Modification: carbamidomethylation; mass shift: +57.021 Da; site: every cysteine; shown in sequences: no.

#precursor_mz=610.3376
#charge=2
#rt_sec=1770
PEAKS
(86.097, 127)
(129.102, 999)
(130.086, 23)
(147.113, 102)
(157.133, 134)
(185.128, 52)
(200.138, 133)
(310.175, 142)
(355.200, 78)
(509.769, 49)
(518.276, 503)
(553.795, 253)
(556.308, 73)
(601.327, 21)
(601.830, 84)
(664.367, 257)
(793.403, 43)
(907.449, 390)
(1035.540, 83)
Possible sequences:
- LAKNEPEKYK (prob. 0.99)
Molecular formula: C55H90N14O17
Theoretical neutral mass: 1218.6608 Da
Precursor error: -0.2 ppm
Bonds covered: 7 of 9
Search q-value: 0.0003
Source protein: Chaperone protein HtpG (htpG, Q88FB9)
Protein positions: 369-378
Species: Pseudomonas putida
Observed mass: 1218.661 Da
Order taken from the database: P6-K8
Ions assigned: Imm-L/I at 86.10, y1-H2O at 129.10, y1-NH3 at 130.09, y1 at 147.11, a2 at 157.13, b2 at 185.13, AK internal at 200.14, y2 at 310.18, PEK internal at 355.20, y8++ at 518.28, y9++ at 553.80, b5 at 556.31, precursor-H2O++ at 601.33, y5 at 664.37, y6 at 793.40, y7 at 907.45, y8 at 1035.54

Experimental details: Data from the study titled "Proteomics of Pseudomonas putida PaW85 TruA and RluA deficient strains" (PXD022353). This sample is of Pseudomonas putida KT2440 origin. Sample conditions: strain: PaW85 (KT2440 isogenic); material: whole cells; genotype: wild type; medium: M9 glucose + casamino acids; time: mid-log phase. Digestion was done with trypsin. Acquired on LTQ Orbitrap XL.